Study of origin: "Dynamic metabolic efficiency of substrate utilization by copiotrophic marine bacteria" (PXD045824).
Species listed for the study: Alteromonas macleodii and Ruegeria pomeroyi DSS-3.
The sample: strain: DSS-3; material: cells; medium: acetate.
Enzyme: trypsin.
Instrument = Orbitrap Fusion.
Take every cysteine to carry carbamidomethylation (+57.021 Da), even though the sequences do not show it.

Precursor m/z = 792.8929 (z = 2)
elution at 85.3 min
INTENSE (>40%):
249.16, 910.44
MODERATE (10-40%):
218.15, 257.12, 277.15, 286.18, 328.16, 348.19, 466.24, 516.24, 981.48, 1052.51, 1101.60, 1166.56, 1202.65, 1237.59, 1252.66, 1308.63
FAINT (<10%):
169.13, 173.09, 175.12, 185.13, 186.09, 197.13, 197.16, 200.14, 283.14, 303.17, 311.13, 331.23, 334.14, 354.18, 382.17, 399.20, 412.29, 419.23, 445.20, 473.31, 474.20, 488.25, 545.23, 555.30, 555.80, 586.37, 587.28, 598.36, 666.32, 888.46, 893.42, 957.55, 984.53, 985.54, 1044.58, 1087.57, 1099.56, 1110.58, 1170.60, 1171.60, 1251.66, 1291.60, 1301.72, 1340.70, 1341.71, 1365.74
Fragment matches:
m/z 175.12: y1 +R
m/z 303.17: y3 +GA
m/z 466.24: y4 +Y
m/z 666.32: y6 +AE
m/z 910.44: y8 +PF
m/z 981.48: y9 +A
m/z 1052.51: y10 +A
m/z 1166.56: y11 +N
m/z 1237.59: y12 +A
m/z 1308.63: y13 +A
m/z 277.15: b2 +YI
m/z 348.19: b3 +A
m/z 419.23: b4 +A
m/z 893.42: y8-NH3
m/z 1291.60: y13-NH3
m/z 516.24: b5-NH3
m/z 587.28: b6-NH3
m/z 249.16: a2
m/z 185.13: int(IA)
m/z 186.09: int(AN)
m/z 257.12: int(AAN)
m/z 328.16: int(AANA)
m/z 354.18: int(NAAP)
Rank 1: YIAANAAPFAEYGAR
Match probability: 0.99
Mods: none | Theoretical neutral mass: 1583.7732 Da | Precursor mass error: -1.3 ppm | Cleavages seen: 10 of 14 | From protein: DUF1330 domain-containing protein (SPO1310a, V5UZ10) | Protein positions: 21-35 | Taxon: Ruegeria pomeroyi | Measured neutral mass: 1583.771 Da | Order not shown by the fragments: Y1-I2, P8-F9, A10-E11, G13-A14
Likely co-fragmented peptide: KLGLADGPELDAAIAK/2 at m/z 791.44, with y2 218.15, y3 331.23, b4 412.29, y5 473.31, b6 598.36, y10 984.53, y11 1099.56, y12 1170.60, b13 1251.66, y14 1340.70